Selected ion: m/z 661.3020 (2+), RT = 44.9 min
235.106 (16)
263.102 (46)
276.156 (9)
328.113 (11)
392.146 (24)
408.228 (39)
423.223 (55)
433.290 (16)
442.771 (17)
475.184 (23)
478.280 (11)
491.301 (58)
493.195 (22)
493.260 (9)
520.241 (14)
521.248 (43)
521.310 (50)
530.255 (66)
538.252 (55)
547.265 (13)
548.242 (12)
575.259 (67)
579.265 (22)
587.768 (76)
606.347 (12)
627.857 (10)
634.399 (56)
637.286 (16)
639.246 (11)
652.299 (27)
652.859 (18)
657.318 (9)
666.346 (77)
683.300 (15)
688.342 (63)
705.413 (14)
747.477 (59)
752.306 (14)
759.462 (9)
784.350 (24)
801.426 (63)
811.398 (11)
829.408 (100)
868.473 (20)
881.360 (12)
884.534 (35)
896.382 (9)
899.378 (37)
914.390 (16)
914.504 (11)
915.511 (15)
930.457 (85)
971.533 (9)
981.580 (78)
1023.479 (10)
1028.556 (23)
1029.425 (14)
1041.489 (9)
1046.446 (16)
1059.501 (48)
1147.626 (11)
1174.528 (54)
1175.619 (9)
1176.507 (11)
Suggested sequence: FDETYKDFEK
Assignment confidence: 0.99
Molecular formula: C61H84N12O21; Monoisotopic mass: 1320.5874 Da; Precursor error: +1.5 ppm; Intensity explained: 50%; Bond coverage: 8 of 9; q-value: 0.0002; Observed mass: 1320.589 Da
Ion assignments:
235.106	a2
263.102	b2
276.156	y2
392.146	b3
423.223	y3
475.184	b4-H2O
493.195	b4
520.241	y4-H2O
521.248	y8-H2O^2+
530.255	y8^2+
538.252	y4
587.768	y9^2+
652.299	precursor-H2O^2+
666.346	y5
784.350	b6
811.398	y6-H2O
829.408	y6
881.360	b7-H2O
899.378	b7
930.457	y7
1029.425	b8-NH3
1041.489	y8-H2O
1046.446	b8
1059.501	y8
1174.528	y9

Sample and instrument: Taxon: Adineta vaga. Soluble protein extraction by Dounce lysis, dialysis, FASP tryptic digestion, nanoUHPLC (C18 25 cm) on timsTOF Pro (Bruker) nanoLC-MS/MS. The sample: material: whole animal soluble protein extract. Protease for the digest: trypsin. What were the spectra measured on? timsTOF Pro.